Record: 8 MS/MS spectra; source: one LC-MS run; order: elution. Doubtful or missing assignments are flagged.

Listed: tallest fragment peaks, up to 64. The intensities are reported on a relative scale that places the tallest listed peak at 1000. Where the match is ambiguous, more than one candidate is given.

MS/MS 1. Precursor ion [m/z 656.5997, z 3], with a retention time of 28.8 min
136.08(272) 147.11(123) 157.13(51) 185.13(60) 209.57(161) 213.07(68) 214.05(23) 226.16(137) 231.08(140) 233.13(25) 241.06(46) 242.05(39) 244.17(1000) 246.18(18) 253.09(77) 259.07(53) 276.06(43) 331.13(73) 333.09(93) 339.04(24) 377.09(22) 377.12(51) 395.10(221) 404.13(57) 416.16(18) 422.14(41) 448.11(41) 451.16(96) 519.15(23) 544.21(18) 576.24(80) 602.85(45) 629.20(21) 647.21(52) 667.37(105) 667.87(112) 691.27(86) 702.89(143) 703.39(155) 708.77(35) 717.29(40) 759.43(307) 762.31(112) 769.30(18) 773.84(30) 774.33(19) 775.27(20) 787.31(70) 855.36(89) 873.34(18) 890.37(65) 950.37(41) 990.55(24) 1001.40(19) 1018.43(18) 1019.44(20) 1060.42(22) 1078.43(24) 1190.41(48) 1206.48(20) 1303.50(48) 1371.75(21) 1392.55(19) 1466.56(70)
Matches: unknown

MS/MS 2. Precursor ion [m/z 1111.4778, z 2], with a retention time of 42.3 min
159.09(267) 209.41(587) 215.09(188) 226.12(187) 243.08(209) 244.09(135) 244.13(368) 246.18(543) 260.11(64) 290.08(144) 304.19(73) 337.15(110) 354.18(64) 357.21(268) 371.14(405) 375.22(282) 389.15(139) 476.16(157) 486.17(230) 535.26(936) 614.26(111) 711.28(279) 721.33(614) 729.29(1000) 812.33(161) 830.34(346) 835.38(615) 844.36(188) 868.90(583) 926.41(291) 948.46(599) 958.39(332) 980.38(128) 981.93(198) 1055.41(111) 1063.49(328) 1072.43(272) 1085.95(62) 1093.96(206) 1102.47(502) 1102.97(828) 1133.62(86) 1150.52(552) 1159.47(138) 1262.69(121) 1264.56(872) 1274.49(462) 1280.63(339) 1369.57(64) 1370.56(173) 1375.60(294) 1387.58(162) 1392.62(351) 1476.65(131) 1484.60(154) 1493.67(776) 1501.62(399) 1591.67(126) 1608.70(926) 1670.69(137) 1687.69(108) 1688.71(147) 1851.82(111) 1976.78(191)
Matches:
- C[Pyro-carbamidomethyl]VQDKDTQNSDLNWC[Carbamidomethyl]EVK (prob. 75%)
Assigned peaks:
- 729.29: b6
- 535.26: y4
- 1608.70: y13
- 1264.56: y10
- 1102.97: parent-NH3++
- 1493.67: y12
- 835.38: y6
- 721.33: y5
- 948.46: y7
- 868.90: y14++
- 1150.52: y9
- 246.18: y2
- 1102.47: parent-H2O++
- 1274.49: b11
- 371.14: b3
- 1501.62: b13
- 244.13: int(DK)
- 1392.62: y11
- 830.34: b7
- 958.39: b8
- 1063.49: y8
- 1375.60: y11-NH3
- 926.41: y15++
- 375.22: y3
- 711.28: b6-H2O
- 1072.43: b9
- 357.21: y3-H2O
- 159.09: imm(W)
- 486.17: b4
- 243.08: b2
- 981.93: y16-NH3++
- 1976.78: b16
- 215.09: a2
- 844.36: b14++
- 1370.56: b12-NH3
- 1387.58: b12
- 812.33: b7-H2O
- 476.16: int(WC[Carbamidomethyl]E)
- 1484.60: b13-NH3
- 1688.71: b14 13C
- 290.08: int(C[Carbamidomethyl]E)
- 389.15: int(C[Carbamidomethyl]EV)
- 1159.47: b10
- 1670.69: b14-NH3
- 244.09: int(QD)
- 1476.65: y12-NH3
- 980.38: b16-NH3++
- 1591.67: y13-NH3
- 614.26: b5
- 1851.82: y15
- 1055.41: b9-NH3
- 1687.69: b14
- 1369.57: b12-H2O

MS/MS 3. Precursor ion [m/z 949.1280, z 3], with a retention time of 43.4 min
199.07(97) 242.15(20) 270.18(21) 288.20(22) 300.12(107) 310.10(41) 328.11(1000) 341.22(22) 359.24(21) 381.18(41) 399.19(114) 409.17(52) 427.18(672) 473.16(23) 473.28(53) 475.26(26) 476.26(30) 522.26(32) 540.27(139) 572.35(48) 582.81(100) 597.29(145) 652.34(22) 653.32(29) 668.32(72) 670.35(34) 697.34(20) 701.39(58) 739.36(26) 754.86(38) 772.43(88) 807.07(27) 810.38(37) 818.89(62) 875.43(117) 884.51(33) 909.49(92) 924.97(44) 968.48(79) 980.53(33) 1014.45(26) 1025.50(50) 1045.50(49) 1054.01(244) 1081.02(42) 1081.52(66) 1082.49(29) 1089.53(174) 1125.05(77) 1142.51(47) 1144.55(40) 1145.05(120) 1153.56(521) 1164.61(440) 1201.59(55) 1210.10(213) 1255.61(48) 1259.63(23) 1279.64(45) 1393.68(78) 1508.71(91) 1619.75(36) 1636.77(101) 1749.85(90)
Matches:
- [Delta:H(2)C(2)]-DGEVIGAAGNSVIQDNDPSAHAEVNAIR (prob. 85%)
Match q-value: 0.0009
Assigned peaks:
- 328.11: b3
- 427.18: b4
- 1153.56: y23++
- 1164.61: y11
- 1054.01: y20++
- 1210.10: y24++
- 1089.53: y21++
- 597.29: b6
- 540.27: b5
- 1145.05: y23-NH3++
- 875.43: y16++
- 399.19: a4
- 300.12: a3
- 1636.77: y15
- 582.81: y11++
- 199.07: b2
- 909.49: y8
- 1508.71: y14
- 1749.85: y16
- 772.43: y7
- 968.48: y18++
- 1393.68: y13
- 1125.05: y22++
- 668.32: b7
- 1081.52: y21-NH3++ 13C
- 818.89: y15++
- 701.39: y6
- 1201.59: y24-NH3++
- 473.28: y4
- 409.17: b4-H2O
- 1025.50: y19++
- 1045.50: y20-NH3++
- 572.35: y5
- 1279.64: y12
- 924.97: y17++
- 1081.02: y21-NH3++
- 310.10: b3-H2O
- 1144.55: y23-H2O++
- 754.86: y14++
- 810.38: y15-NH3++
- 1619.75: y15-NH3
- 980.53: y9
- 522.26: b5-H2O
- 739.36: b8
- 473.16: int(QDND)
- 1259.63: y25++
- 341.22: int(VIQ)
- 288.20: y2
- 270.18: int(VIG)
- 359.24: y3
- 697.34: y13++
- 242.15: int(IQ)

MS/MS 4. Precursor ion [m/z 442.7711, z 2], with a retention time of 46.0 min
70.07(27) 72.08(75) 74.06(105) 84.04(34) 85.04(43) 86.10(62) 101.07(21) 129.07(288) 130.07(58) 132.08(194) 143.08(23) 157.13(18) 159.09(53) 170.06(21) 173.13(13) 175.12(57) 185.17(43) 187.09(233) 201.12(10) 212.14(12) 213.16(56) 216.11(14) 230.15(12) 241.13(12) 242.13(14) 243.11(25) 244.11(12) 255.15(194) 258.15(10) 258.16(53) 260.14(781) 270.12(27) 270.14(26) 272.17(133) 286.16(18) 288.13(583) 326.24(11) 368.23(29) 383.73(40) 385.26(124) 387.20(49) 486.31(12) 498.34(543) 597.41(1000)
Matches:
- TWVIIPR (prob. 99%)
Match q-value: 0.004
Assigned peaks:
- 597.41: y5
- 260.14: a2
- 288.13: b2
- 498.34: y4
- 255.15: y2-NH3
- 272.17: y2
- 385.26: y3
- 74.06: a1
- 72.08: imm(V)
- 86.10: imm(L/I)
- 175.12: y1
- 213.16: int(VI)
- 258.16: int(WV-CO)
- 159.09: imm(W)
- 387.20: b3
- 185.17: int(VI-CO)
- 383.73: y6-NH3++
- 368.23: y3-NH3
- 270.12: b2-H2O
- 70.07: imm(P)
- 286.16: int(WV)
- 326.24: int(VII)

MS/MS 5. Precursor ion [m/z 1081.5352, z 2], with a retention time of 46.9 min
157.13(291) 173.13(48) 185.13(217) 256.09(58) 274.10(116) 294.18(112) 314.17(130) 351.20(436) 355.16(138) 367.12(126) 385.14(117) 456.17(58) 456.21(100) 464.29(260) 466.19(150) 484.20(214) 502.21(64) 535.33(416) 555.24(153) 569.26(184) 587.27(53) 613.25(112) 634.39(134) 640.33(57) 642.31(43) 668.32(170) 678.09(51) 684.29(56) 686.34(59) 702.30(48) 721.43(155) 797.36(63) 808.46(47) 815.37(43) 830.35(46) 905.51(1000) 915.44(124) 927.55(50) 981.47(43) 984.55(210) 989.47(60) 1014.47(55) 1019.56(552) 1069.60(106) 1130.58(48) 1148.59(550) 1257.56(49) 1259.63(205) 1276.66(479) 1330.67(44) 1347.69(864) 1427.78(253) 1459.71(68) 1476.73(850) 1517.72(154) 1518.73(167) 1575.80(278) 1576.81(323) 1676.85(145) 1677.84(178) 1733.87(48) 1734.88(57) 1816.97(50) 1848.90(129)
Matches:
- ALEN[Deamidated]GTVEAQENPSSVALGFK (prob. 98%)
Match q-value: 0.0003
Assigned peaks:
- 905.51: y9
- 1347.69: y13
- 1476.73: y14
- 1019.56: y10
- 1148.59: y11
- 1276.66: y12
- 351.20: y3
- 535.33: y5
- 1576.81: y15 13C
- 157.13: a2
- 1575.80: y15
- 464.29: y4
- 185.13: b2
- 1259.63: y12-NH3
- 569.26: b6-H2O
- 1677.84: y16 13C
- 668.32: b7-H2O
- 721.43: y7
- 1676.85: y16
- 634.39: y6
- 314.17: b3
- 1848.90: y18
- 274.10: int(N[Deamidated]GT)
- 294.18: y2
- 1459.71: y14-NH3
- 797.36: b8-H2O
- 989.47: y19++
- 686.34: b7
- 256.09: int(N[Deamidated]GT-H2O)
- 1734.88: y17 13C
- 1014.47: b10
- 587.27: b6
- 1257.56: b12
- 1130.58: y11-H2O
- 1733.87: y17
- 808.46: y8
- 1330.67: y13-NH3
- 815.37: b8

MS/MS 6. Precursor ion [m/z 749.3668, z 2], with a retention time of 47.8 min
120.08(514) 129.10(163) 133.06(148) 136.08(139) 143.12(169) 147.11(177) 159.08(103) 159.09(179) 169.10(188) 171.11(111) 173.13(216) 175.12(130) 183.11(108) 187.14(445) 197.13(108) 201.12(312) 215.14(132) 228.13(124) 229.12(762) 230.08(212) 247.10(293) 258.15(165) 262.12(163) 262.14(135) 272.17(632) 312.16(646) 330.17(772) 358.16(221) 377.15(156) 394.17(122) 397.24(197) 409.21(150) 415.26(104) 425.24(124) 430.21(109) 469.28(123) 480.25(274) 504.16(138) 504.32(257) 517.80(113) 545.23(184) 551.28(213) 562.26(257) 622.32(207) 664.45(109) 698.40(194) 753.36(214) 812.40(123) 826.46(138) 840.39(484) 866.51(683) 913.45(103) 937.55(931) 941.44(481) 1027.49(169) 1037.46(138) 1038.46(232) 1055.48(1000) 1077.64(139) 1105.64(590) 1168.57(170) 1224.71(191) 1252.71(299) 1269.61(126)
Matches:
- LDTINTSMAAAFS[Formyl]K (prob. 90%)
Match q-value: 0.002
Assigned peaks:
- 1055.48: y10
- 330.17: b3
- 229.12: b2
- 312.16: b3-H2O
- 120.08: imm(F)
- 840.39: y8
- 941.44: y9
- 187.14: int(TI-CO)
- 201.12: a2
- 480.25: y4
- 1038.46: y10-NH3
- 753.36: y7
- 551.28: y5
- 622.32: y6
- 147.11: y1
- 1168.57: y11
- 129.10: y1-H2O
- 409.21: y3
- 1037.46: y10-H2O
- 262.14: y2
- 215.14: int(TI)
- 1269.61: y12
- 425.24: b4-H2O
- 228.13: int(IN)
- 197.13: int(TI-H2O)

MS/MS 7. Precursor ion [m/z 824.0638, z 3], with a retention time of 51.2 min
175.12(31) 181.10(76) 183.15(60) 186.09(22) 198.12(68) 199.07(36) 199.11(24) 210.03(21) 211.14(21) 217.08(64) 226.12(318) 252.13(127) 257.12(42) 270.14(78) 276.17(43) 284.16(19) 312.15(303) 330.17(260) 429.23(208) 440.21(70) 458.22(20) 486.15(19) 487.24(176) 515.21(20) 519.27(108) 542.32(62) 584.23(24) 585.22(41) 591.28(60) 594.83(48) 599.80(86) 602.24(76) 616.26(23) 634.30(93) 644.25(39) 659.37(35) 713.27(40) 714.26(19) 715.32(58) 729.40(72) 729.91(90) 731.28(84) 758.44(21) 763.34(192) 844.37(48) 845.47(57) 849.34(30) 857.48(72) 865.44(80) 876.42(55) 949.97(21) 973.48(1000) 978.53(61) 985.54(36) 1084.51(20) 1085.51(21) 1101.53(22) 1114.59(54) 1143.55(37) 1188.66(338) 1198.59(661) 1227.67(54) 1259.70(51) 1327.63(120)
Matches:
- DTIVLSN[Deamidated]GENVEPQPIEDAC[Carbamidomethyl]LR (prob. 80%)
- DTIVLSNGEN[Deamidated]VEPQPIEDAC[Carbamidomethyl]LR (prob. 10%)
Assigned peaks, assuming the first:
- 973.48: y8
- 1198.59: y10
- 226.12: int(PQ)
- 312.15: b3-H2O
- 330.17: b3
- 429.23: b4
- 763.34: y6
- 487.24: y8++
- 1327.63: y11
- 519.27: y4
- 634.30: y5
- 599.80: y10++
- 440.21: int(NVEP)
- 198.12: int(PQ-CO)
- 217.08: b2
- 542.32: b5
- 591.28: y10-NH3++
- 183.15: int(PI-CO)
- 876.42: y7
- 1143.55: b11
- 199.07: b2-H2O
- 175.12: y1
- 1101.53: y9
- 1085.51: y9-NH3 13C
- 211.14: int(PI)
- 1084.51: y9-NH3

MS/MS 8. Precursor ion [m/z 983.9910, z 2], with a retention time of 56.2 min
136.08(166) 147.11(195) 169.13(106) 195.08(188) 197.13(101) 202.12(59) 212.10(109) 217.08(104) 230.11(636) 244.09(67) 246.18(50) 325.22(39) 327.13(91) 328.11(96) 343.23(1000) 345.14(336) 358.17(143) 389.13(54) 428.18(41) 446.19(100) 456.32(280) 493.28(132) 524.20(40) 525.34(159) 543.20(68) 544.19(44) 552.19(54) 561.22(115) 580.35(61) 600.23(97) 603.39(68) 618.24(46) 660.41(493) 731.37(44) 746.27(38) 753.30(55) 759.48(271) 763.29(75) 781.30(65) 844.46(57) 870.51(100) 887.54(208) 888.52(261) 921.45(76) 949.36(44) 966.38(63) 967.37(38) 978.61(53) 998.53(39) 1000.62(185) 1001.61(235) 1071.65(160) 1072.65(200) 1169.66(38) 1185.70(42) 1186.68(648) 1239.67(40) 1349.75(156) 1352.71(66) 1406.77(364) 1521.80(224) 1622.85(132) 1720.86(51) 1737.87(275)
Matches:
- TQDTDGYN[Deamidated]AIQVGFLPVK (prob. 95%)
Assigned peaks:
- 343.23: y3
- 1186.68: y11
- 230.11: b2
- 660.41: y6
- 1406.77: y13
- 345.14: b3
- 456.32: y4
- 1737.87: y16
- 759.48: y7
- 1521.80: y14
- 887.54: y8
- 1072.65: y10 13C
- 147.11: y1
- 1000.62: y9
- 136.08: imm(Y)
- 1071.65: y10
- 1349.75: y12
- 1622.85: y15
- 561.22: b5
- 212.10: b2-H2O
- 169.13: int(PV-CO)
- 217.08: int(DT)
- 197.13: int(PV)
- 870.51: y8-NH3
- 446.19: b4
- 600.23: b6-H2O
- 328.11: b3-NH3
- 327.13: b3-H2O
- 763.29: b7-H2O
- 603.39: y5
- 543.20: b5-H2O
- 244.09: int(QD)
- 781.30: b7
- 202.12: a2
- 753.30: a7
- 389.13: int(DTDG)
- 246.18: y2
- 618.24: b6
- 544.19: b5-NH3
- 949.36: b9-H2O
- 428.18: b4-H2O
- 325.22: y3-H2O
- 967.37: b9
- 1169.66: y11-NH3

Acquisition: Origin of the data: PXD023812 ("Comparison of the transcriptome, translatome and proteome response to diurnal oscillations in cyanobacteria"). Species: Synechocystis sp. PCC 6803 substr. GT-I. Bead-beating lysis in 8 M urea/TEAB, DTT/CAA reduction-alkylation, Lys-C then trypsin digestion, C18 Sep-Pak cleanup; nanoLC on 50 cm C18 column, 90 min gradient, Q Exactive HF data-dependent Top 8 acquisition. Sample conditions: strain: PCC 6803 substrain GT-I; material: cells; medium: BG-11; setting: turbidostat photobioreactor, artificial day-night light regime, 7% CO2. Peptides were generated by digestion with trypsin. Data were collected with HCD fragmentation on Q Exactive HF.